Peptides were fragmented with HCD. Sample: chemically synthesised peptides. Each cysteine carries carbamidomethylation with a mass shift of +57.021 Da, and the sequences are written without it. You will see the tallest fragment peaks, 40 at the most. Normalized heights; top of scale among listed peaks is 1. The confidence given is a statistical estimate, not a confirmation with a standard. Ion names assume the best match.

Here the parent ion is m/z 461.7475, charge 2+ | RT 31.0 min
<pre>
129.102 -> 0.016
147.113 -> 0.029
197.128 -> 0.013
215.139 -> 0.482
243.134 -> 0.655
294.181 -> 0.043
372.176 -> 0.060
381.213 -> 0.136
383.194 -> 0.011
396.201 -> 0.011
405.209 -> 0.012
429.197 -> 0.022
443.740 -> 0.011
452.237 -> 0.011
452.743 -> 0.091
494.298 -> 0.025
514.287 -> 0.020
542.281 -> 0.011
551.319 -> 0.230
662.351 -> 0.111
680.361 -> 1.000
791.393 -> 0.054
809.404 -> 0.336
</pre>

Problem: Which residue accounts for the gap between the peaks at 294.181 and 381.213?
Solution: The residue matching the gap of 87.032 is serine (S), residue mass 87.032.

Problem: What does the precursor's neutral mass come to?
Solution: It is 921.480 Da, since (m/z − 1.00728) × 2 gives that value.

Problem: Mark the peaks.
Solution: 147.11 y1 +K | 294.18 y2 +F | 381.21 y3 +S | 494.30 y4 +I | 551.32 y5 +G | 680.36 y6 +E | 809.40 y7 +E | 405.21 y7 2+ | 243.13 b2 +LE | 372.18 b3 +E | 429.20 b4 +G | 542.28 b5 +I | 129.10 y1-H2O | 662.35 y6-H2O | 791.39 y7-H2O | 396.20 y7-H2O 2+ | 215.14 a2 | 514.29 a5 | 452.74 parent-H2O 2+

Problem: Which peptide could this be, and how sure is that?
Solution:
#1 LEEGISFK (near certain)

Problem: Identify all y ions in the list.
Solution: y1, y2, y3, y4, y5, y6 and y7.

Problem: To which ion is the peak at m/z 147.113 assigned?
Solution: That's y1 at m/z 147.113, in other words the last residue (K), charge 1+.

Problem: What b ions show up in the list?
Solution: b2, b3, b4 and b5.

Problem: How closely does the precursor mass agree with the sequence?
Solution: By calculation the m/z is 461.7477, which means an error of -0.3 ppm.